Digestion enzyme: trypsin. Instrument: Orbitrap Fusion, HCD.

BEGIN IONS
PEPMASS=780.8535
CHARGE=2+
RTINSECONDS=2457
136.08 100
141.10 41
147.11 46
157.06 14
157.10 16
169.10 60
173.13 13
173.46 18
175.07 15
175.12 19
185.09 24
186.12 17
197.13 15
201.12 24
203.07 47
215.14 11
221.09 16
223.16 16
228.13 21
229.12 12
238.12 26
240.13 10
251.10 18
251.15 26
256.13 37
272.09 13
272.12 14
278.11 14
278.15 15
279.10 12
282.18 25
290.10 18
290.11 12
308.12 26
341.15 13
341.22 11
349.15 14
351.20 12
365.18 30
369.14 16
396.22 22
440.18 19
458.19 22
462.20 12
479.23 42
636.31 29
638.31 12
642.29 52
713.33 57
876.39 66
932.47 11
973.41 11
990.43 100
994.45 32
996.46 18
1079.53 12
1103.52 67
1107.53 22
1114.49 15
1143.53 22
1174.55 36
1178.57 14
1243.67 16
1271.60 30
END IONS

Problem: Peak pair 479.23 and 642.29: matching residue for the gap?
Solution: Difference 163.06, in line with tyrosine (Y) (residue mass 163.06).

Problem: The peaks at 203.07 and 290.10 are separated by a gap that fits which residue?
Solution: Subtraction gives 87.03, which matches the residue mass of serine (S) (87.03).

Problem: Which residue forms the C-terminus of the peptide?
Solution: Lysine (K)

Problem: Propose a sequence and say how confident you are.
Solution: SDSPALNYAYNSMK
Assignment confidence: very strong, 99%

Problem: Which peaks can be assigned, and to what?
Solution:
| m/z | ion |
|---|---|
| 147.11 | y1 |
| 278.15 | y2 |
| 365.18 | y3 |
| 479.23 | y4 |
| 642.29 | y5 |
| 713.33 | y6 |
| 876.39 | y7 |
| 990.43 | y8 |
| 1103.52 | y9 |
| 1174.55 | y10 |
| 1271.60 | y11 |
| 636.31 | y11^2 |
| 203.07 | b2 |
| 290.10 | b3 |
| 458.19 | b5 |
| 462.20 | y4-NH3 |
| 973.41 | y8-NH3 |
| 272.09 | b3-H2O |
| 369.14 | b4-H2O |
| 440.18 | b5-H2O |
| 175.07 | a2 |
| 141.10 | PA-CO internal |
| 157.10 | SP-CO internal |
| 169.10 | PA internal |
| 185.09 | SP internal |
| 228.13 | LN internal |
| 238.12 | SPA-H2O internal |
| 256.13 | SPA internal |
| 278.11 | NY internal |
| 282.18 | PAL internal |
| 349.15 | NYA internal |
| 396.22 | PALN internal |
| 136.08 | immonium Y |

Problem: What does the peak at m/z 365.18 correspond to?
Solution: mz=365.18; ion=y3; description=the last 3 residues (SMK), charge 1+

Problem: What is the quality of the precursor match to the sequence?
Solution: The deviation from the calculated m/z of 780.8536 is -0.1 ppm.

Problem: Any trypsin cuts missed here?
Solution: No missed cleavages.

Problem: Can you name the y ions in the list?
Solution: y1, y2, y3, y4, y5, y6, y7, y8, y9, y10 and y11.